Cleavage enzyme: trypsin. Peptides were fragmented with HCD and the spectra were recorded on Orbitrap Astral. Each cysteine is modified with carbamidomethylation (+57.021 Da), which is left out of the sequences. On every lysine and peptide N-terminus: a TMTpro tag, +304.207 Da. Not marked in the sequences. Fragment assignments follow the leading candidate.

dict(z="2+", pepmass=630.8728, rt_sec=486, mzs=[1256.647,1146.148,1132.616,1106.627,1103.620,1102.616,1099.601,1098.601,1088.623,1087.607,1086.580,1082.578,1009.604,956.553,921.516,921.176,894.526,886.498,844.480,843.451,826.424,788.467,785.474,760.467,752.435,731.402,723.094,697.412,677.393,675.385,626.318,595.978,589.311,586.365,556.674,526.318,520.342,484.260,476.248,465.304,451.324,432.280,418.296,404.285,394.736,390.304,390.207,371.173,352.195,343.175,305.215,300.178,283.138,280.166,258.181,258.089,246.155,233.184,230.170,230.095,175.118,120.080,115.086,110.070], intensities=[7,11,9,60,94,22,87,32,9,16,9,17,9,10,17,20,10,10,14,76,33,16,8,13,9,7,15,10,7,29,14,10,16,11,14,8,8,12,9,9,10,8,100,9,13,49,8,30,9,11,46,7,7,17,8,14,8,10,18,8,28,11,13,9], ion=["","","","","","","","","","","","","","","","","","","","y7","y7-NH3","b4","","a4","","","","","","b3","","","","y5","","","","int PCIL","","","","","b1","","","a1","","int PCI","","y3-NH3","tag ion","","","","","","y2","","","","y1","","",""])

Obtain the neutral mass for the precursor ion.
It is 1259.731 Da, since (m/z − 1.00728) × 2 gives that value.

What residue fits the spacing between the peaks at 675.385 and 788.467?
A difference of 113.082 is observed; it matches leucine or isoleucine (L/I), residue mass 113.084.

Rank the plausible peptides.
LPCILNAR - 98%

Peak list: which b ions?
b1, b3 and b4.

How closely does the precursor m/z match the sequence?
Against the calculated m/z of 630.8745, the error is -2.7 ppm.

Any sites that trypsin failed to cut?
Missed cleavages: none.